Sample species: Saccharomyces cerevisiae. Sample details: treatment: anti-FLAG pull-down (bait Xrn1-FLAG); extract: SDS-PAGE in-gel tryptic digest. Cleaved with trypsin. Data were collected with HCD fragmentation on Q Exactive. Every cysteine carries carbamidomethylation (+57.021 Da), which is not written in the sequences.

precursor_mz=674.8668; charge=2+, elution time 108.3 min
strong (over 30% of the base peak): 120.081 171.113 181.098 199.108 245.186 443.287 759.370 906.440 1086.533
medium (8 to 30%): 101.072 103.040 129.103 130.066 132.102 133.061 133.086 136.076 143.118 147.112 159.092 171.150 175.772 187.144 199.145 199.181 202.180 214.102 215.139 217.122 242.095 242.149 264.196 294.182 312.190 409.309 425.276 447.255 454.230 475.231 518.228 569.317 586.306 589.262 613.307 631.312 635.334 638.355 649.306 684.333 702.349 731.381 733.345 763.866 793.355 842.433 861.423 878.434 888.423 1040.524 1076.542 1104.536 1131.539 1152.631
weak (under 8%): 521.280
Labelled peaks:
immonium F	120.081
y1	132.102
a2	143.118
b2	171.113
int. PT-18	181.098
int. TL-28	187.144
int. PT	199.108
int. TL	215.139
b3	242.149
y2	245.186
int. PTL-18	294.182
int. PTL	312.190
y4-18	425.276
y4	443.287
b5-64	454.230
b5	518.228
b6-18	613.307
b6	631.312
b7-64	638.355
b7-18	684.333
b7	702.349
a8	731.381
b8	759.370
b9-18	888.423
b9	906.440
a11	1076.542
b11-18	1086.533
b11	1104.536
Candidate peptides:
- LGAEM[Oxidation]LAGFPTLL - almost certain, 99%
Formula: C62H101N13O18S | Monoisotopic mass: 1347.7108 Da | Precursor mass error: +6.1 ppm | Share of listed intensity explained: 65% | Bond coverage: 9 of 12 | Protein: 5'-3' exoribonuclease 1 (XRN1, P22147) | Species: Saccharomyces cerevisiae | Residues the ladder does not order: L1-G2, E4-M5, P10-T11